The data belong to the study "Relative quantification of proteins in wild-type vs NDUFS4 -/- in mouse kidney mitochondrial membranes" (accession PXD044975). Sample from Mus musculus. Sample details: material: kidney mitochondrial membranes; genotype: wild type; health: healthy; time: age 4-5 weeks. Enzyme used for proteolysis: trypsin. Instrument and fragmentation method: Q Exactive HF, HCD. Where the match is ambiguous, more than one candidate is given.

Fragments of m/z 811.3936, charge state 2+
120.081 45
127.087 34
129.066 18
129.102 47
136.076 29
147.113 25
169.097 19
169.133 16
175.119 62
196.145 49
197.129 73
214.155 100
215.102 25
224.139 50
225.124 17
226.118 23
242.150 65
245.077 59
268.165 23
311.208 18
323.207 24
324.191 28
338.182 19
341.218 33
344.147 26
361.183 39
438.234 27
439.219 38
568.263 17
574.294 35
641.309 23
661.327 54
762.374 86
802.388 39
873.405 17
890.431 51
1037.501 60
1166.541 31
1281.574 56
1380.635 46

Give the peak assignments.
y1 +R 175.12, y3 +GE 361.18, y6 +GGV 574.29, y7 +S 661.33, y8 +T 762.37, y9 +Q 890.43, y10 +F 1037.50, y11 +E 1166.54, y12 +D 1281.57, y13 +V 1380.64, b2 +QL 242.15, b3 +V 341.22, y9-NH3 873.41, b2-H2O 224.14, b2-NH3 225.12, b3-H2O 323.21, b3-NH3 324.19, b4-H2O 438.23, b4-NH3 439.22, b5-NH3 568.26, a2 214.16, p-H2O++ 802.39, internal VD 215.10, internal DE 245.08, internal VDE 344.15, imm(F) 120.08

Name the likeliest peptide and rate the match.
QLVDEFQTSGGVGER
Confidence: 99%